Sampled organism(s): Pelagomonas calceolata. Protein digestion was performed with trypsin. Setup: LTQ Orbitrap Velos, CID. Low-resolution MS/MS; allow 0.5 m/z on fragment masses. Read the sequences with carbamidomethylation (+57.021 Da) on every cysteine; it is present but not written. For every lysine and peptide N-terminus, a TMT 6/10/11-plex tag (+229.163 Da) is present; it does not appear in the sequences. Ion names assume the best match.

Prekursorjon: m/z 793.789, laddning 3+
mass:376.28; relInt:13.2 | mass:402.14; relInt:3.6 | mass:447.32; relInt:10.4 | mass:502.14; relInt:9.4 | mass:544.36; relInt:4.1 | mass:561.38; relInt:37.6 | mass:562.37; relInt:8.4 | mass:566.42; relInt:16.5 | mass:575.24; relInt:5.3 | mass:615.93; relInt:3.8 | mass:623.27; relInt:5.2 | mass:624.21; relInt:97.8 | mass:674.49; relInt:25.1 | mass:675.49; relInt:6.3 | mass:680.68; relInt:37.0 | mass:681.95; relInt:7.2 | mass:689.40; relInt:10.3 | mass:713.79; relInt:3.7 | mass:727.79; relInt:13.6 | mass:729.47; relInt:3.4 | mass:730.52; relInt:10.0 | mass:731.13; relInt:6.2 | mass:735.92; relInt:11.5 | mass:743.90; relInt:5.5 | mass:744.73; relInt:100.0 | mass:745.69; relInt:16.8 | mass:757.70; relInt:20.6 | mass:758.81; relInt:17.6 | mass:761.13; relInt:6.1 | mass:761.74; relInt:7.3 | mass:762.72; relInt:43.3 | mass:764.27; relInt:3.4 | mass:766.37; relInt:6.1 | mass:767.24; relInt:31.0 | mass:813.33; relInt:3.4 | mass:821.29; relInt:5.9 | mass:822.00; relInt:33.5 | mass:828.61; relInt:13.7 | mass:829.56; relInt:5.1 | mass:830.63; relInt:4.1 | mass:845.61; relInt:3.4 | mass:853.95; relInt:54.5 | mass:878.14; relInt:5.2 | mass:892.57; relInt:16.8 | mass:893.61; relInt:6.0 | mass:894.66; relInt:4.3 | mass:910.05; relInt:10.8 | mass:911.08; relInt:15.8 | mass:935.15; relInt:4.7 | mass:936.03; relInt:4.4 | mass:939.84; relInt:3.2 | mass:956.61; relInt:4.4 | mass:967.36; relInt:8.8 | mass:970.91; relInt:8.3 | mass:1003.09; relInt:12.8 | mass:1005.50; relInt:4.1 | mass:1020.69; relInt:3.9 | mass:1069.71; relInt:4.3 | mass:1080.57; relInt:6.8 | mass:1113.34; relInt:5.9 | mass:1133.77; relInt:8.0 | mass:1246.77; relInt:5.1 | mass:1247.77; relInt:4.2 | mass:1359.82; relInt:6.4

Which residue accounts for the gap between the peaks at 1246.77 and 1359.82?
The interval measures 113.05 and matches leucine or isoleucine (L/I), residue mass 113.08.

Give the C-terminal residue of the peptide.
Residue: lysine (K).

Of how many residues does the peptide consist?
It has 16 residues.

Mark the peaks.
y(1) = 376.28; y(2) = 447.32; b(6)^2+ = 502.14; y(3)-17 = 544.36; y(3) = 561.38; y(3) 13C = 562.37; b(7)^2+ = 566.42; b(8)^2+ = 624.21; y(4) = 674.49; y(4) 13C = 675.49; b(9)^2+ = 680.68; y(10)^2+ = 689.40; b(10)-17^2+ or b(10)-18^2+ = 735.92; b(10)^2+ = 744.73; b(12)^2+ = 853.95; y(6) = 892.57; y(6) 13C = 893.61; b(13)^2+ = 910.05; b(14)^2+ = 967.36; y(7) = 1020.69; y(8) = 1133.77; b(8) = 1246.77; b(8) 13C = 1247.77; b(9) = 1359.82

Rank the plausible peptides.
  AKTATAEDLQAM[+15.9949]INAK, probability 99%

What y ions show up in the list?
y1, y2, y3, y4, y6, y7, y8 and y10.